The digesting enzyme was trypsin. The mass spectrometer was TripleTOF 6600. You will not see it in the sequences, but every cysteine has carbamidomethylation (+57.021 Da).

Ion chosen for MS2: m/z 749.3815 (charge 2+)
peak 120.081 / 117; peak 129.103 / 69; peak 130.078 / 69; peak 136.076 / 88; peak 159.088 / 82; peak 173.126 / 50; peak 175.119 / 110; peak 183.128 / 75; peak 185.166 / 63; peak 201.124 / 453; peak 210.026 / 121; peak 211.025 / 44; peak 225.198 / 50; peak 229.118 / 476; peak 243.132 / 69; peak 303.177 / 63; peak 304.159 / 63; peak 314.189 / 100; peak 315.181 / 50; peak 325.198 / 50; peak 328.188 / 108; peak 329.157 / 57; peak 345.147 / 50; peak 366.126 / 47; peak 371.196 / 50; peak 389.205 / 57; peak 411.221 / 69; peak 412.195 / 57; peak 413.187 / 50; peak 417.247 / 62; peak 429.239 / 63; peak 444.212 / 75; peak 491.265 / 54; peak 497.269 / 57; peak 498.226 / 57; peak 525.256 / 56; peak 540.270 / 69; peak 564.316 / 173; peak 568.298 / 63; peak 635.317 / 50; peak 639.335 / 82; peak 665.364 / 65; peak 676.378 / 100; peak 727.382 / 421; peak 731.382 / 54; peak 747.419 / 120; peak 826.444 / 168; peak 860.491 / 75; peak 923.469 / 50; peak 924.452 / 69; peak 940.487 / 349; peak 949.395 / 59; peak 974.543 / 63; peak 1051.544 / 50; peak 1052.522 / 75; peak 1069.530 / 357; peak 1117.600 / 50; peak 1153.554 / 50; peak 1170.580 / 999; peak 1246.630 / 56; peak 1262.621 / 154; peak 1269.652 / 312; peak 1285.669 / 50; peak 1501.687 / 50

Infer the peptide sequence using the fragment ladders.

A precursor at m/z 749.3815 with charge 2+ means a neutral mass of 1496.748 Da.

y ladder from the C-terminus, baseline water + proton = 19.018:
y1 175.119: +156.101 = R
y2 304.159: +129.040 = E
y3 417.247: +113.088 = L/I
y4 564.316: +147.069 = F
y5 727.382: +163.066 = Y
y6 826.444: +99.062 = V
y7 940.487: +114.043 = N
y8 1069.530: +129.043 = E
y9 1170.580: +101.050 = T
y10 1269.652: +99.072 = V
From the last y ion to the whole peptide (MH+): 228.10 = a gap (could be D + L/I, or E + V, or M + P, or N + N, in either order)

Start at 1.007 (a proton) and follow the b series from the N-terminus:
b2 229.118: +228.111 = a gap (could be D + L/I, or E + V, or M + P, in either order)
b3 328.188: +99.070 = V
b4 429.239: +101.051 = T

What the steps support is (228.111 Da)VTENVYFLER; they leave the rest open. L = Leu or Ile.

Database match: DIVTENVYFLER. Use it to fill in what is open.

228.111 Da is DI, whose residues add up to 228.111.
Peptide mass: 1496.751 Da (calculated).

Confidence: firm
Annotated peaks:
1170.580	y9
229.118	b2
201.124	a2
727.382	y5
1069.530	y8
940.487	y7
1269.652	y10
564.316	y4
826.444	y6
120.081	imm F
175.119	y1
328.188	b3
136.076	imm Y
444.212	internal-VTEN
1052.522	y8-NH3
243.132	internal-LE
411.221	b4-H2O
540.270	b5-H2O
304.159	y2
429.239	b4
417.247	y3
1153.554	y9-NH3
635.317	y10++
923.469	y7-NH3